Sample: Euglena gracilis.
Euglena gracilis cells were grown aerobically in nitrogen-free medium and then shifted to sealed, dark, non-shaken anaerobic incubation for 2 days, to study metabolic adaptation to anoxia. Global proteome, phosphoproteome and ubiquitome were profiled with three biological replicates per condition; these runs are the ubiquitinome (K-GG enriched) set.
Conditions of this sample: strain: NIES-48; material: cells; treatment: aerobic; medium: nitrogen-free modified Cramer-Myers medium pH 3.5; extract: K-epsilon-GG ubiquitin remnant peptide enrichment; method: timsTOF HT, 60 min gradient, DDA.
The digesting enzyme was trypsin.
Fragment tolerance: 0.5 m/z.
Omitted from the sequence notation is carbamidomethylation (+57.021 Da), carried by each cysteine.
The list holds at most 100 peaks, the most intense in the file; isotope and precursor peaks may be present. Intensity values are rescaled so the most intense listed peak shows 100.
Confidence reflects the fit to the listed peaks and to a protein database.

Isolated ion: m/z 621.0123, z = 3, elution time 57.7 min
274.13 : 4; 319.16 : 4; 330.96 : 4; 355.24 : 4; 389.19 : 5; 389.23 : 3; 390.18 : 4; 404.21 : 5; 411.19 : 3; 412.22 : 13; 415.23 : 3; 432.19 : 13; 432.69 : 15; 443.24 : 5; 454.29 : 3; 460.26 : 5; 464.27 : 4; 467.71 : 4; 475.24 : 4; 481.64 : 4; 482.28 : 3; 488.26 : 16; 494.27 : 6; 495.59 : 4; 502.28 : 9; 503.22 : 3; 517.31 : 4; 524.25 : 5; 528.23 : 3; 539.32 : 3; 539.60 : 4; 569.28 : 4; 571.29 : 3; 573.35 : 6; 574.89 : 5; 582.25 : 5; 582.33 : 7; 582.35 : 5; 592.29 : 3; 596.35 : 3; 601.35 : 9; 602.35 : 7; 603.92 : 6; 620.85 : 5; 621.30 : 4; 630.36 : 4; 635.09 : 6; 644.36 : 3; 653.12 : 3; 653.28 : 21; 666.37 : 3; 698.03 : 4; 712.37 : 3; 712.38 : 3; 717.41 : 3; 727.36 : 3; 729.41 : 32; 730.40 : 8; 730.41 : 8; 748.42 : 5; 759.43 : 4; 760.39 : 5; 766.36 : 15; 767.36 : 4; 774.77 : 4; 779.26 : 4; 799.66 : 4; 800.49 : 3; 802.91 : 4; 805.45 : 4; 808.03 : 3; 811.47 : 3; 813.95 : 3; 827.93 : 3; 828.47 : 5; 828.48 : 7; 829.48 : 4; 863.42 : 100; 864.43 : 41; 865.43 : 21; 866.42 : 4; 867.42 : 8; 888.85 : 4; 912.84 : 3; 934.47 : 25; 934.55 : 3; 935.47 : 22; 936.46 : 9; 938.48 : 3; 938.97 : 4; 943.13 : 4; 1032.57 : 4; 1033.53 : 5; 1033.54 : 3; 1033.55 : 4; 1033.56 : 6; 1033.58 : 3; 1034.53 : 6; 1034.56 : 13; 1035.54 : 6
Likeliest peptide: FAVVALQVVAPLEYWR, 0.99
Modifications: none | Error: -7.9 ppm | Share of listed intensity explained: 42% | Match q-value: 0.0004 | Observed mass: 1860.015 Da
Peak assignments:
432.69 → y6^2
488.26 → b5
524.25 → y3
601.35 → b6
653.28 → y4
729.41 → b7
730.40 → b7 iso1
766.36 → y5
767.36 → y5 iso1
828.48 → b8
829.48 → b8 iso1
863.42 → y6
864.43 → y6 iso1
934.47 → y7
1033.56 → y8